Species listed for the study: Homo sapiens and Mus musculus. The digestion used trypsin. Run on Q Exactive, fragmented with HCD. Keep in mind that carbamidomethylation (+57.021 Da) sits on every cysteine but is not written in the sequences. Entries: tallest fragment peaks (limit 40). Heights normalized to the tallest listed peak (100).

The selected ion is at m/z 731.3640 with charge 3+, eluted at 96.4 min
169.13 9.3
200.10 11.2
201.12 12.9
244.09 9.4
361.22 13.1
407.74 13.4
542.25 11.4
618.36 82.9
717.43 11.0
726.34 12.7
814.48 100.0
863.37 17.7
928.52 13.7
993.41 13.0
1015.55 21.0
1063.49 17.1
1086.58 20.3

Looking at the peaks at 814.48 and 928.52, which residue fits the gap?
Measured gap 114.04 versus residue mass 114.04: a match to asparagine (N).

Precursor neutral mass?
2191.070 Da. Working: subtract the proton mass 1.00728 from the m/z, then multiply by 3.

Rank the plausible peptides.
AQDAGVYQCLASNPVGTVVSR
Estimated confidence: confident, 99%
Runners-up: none close

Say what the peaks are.
200.10 (b2+) | 201.12 (TV internal) | 244.09 (QD internal) | 361.22 (y3+) | 407.74 (y8++) | 542.25 (b6+) | 618.36 (y6+) | 717.43 (y7+) | 814.48 (y8+) | 928.52 (y9+) | 993.41 (b9+) | 1015.55 (y10+) | 1086.58 (y11+)

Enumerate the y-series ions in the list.
y3, y6, y7, y8, y9, y10 and y11.

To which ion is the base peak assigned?
The identity of the m/z 814.48 peak is y8+: the last 8 residues (PVGTVVSR), charge 1+.